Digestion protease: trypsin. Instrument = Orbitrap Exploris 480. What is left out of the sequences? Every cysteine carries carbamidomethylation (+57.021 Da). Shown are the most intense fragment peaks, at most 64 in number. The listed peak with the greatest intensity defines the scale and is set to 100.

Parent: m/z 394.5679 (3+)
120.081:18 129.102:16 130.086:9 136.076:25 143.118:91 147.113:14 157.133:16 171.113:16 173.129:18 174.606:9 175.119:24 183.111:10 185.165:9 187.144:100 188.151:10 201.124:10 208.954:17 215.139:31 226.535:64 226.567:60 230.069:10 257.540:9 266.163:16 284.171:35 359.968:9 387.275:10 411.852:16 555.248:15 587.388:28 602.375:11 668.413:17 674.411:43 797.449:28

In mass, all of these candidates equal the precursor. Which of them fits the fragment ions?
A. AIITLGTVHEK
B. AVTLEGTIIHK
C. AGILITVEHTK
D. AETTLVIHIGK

Answer B: AVTLEGTIIHK.

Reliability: 99%
Peak labels:
ion	m/z
y1-H2O+	129.102
y1-NH3+	130.086
a2+	143.118
y1+	147.113
b2+	171.113
y2-H2O+	266.163
y2+	284.171
y6+	668.413
y7+	797.449